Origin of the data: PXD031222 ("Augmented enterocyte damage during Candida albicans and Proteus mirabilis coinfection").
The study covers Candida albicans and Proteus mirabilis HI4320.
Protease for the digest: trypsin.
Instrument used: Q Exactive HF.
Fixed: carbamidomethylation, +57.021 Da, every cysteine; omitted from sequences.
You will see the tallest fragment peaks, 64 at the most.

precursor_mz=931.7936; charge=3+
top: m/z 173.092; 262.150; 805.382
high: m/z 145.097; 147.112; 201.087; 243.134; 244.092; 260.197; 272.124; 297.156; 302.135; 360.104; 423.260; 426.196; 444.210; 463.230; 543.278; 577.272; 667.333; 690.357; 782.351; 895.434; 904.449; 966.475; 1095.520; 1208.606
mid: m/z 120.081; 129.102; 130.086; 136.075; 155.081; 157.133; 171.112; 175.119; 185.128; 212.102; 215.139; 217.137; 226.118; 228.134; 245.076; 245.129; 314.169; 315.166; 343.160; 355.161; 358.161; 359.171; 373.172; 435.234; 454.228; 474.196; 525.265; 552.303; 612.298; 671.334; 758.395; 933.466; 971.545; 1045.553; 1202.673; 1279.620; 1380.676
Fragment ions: y1+ +K at 147.112, y2+ +L at 260.197, y3+ +Y at 423.260, y4+ +E at 552.303, y5+ +D at 667.333, y6+ +D at 782.351, y7+ +L at 895.434, y8+ +A at 966.475, y9+ +E at 1095.520, y10+ +L at 1208.606, y12+ +TA at 1380.676, b2+ +TA at 173.092, b3+ +E at 302.135, b4+ +A at 373.172, b5+ +A at 444.210, b6+ +V at 543.278, b7+ +Q at 671.334, y1-H2O+ at 129.102, y1-NH3+ at 130.086, b2-H2O+ at 155.081, b4-H2O+ at 355.161, b5-H2O+ at 426.196, b6-H2O+ at 525.265, a2+ at 145.097, AL-CO internal at 157.133, AV internal at 171.112, AL internal at 185.128, AE internal at 201.087, IE-CO internal at 215.139, VQ internal at 228.134, IE internal at 243.134, DQ internal at 244.092, ED internal at 245.076, AEA internal at 272.124, VQS-H2O internal at 297.156, ALE internal at 314.169, VQS internal at 315.166, AEAA internal at 343.160, IED internal at 358.161, DDE internal at 360.104, Imm-Y at 136.075
Matches: {"TAEAAVQSVIEDQATALEALDDEYLK": "99%"}
Modified residues: none
Chemical formula: C120H193N29O47
Bonds covered: 17 of 25
Protein match: Phosphoenolpyruvate-protein phosphotransferase (ptsI, B4EZR7)
Position in protein: 99-124
Neutral mass: 2792.359 Da
Order not fixed by the main ion series: T1-A2, S8-A14, T15-A16